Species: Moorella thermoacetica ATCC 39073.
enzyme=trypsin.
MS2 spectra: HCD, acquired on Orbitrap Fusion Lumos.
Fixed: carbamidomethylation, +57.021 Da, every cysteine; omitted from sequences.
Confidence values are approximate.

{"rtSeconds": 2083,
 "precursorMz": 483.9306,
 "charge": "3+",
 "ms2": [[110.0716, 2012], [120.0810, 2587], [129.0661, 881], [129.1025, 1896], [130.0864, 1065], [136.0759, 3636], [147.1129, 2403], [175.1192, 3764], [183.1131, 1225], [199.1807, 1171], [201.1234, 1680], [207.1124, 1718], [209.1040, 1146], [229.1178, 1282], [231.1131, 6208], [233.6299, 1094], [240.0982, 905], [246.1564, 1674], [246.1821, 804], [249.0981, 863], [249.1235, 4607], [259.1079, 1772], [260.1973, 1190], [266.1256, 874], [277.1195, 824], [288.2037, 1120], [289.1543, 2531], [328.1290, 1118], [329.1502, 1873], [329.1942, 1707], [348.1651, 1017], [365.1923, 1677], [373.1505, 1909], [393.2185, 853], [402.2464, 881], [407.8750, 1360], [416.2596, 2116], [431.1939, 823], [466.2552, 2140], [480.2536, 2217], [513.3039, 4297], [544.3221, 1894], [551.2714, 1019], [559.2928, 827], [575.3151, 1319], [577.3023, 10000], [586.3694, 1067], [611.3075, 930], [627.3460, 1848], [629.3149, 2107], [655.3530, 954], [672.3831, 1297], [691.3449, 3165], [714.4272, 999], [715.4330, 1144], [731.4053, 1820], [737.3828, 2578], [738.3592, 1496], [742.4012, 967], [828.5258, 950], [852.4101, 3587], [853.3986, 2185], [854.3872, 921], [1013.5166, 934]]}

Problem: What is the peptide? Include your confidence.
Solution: {"QHVWLNQQQLR": 0.99}

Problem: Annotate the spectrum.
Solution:
mz,ion
110.0716,immonium H
175.1192,y1
249.0981,b2-NH3
266.1256,b2
288.2037,y2
348.1651,b3-NH3
365.1923,b3
416.2596,y3
544.3221,y4
551.2714,b4
655.3530,y5-NH3
672.3831,y5